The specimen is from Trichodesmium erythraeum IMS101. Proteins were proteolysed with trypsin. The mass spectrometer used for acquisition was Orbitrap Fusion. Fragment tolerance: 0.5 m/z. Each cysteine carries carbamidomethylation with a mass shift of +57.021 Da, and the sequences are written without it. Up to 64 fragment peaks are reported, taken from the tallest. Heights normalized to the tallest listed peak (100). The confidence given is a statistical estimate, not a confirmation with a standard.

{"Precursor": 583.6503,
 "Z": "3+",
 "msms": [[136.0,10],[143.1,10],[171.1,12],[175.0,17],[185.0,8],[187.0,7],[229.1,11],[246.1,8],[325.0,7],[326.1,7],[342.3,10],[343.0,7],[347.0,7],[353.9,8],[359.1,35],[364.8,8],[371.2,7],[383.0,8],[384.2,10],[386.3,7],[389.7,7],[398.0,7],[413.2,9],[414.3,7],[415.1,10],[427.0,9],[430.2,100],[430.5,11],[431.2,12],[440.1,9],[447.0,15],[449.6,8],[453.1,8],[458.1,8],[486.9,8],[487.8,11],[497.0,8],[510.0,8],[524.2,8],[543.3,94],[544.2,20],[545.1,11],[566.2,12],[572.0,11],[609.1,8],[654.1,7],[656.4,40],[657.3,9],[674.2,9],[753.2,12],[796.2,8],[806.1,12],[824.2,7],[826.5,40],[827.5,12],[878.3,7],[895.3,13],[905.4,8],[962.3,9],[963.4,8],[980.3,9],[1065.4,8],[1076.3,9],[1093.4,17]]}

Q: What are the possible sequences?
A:
1. GIGSCGEYVGLLLALAR, 0.99

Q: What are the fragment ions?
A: y4 430.2, y5 543.3, y8 826.5, y6 656.4, y3 359.1, y5 iso1 544.2, y1 175.0, b11 1093.4, b2 171.1, y8 iso1 827.5, y2-NH3 229.1, a2 143.1, immonium Y 136.0, b10-H2O 962.3, b10 980.3, y6 iso1 657.3, b9-H2O²⁺ 453.1, y2 246.1, b8 824.2

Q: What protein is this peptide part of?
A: Transglutaminase-like (Tery_1534, Q115K9), residues 431 to 447.

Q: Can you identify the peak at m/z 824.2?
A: At m/z 824.2: b8, corresponding to the first 8 residues (GIGSCGEY), charge 1+.

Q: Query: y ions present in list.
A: y1, y2, y3, y4, y5, y6 and y8.